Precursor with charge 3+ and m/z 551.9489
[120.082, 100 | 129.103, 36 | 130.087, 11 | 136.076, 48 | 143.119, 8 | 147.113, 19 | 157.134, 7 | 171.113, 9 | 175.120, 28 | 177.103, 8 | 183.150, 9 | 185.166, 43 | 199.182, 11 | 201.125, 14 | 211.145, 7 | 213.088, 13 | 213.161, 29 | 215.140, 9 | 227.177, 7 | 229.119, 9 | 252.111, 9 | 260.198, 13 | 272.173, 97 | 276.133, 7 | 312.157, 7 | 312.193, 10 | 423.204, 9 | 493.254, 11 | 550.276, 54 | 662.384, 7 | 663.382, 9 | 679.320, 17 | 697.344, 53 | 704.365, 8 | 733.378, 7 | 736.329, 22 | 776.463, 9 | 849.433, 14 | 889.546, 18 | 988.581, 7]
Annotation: 175.120 -> y1, 493.254 -> y4, 550.276 -> y5, 697.344 -> y6, 213.161 -> b2, 185.166 -> a2, 120.082 -> Imm-F
Best hit: IVLDSDNSLFGGFNR
Reliability: 90%
Calculated mass: 1652.8158 Da | Mass error: +5.5 ppm | Bonds covered: 5 of 14

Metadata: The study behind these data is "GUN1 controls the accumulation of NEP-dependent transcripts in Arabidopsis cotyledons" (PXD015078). Sample: Arabidopsis thaliana. Sample details: strain: Col-0; genotype: wild type; material: seedlings (cotyledons); treatment: none (no lincomycin); time: 6 days after sowing; extract: soluble protein fraction. Enzyme: trypsin. The instrument in this experiment was Q Exactive.